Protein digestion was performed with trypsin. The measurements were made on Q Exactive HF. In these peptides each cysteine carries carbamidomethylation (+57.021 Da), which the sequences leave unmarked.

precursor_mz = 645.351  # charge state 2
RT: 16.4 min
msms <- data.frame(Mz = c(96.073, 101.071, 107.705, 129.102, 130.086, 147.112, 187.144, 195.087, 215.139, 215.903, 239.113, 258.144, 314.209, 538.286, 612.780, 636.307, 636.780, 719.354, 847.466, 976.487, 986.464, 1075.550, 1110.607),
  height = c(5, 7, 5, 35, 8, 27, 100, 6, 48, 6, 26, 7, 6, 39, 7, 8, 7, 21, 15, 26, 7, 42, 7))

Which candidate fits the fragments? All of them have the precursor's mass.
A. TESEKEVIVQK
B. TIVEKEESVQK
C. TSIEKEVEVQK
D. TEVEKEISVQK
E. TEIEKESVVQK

Option: B; peptide: TIVEKEESVQK.

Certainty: almost certain
Annotation:
101.071,imm(Q)
129.102,y1-H2O
130.086,y1-NH3
147.112,y1
187.144,a2
215.139,b2
258.144,y2-NH3
314.209,b3
538.286,y9++
719.354,y6
847.466,y7
976.487,y8
1075.550,y9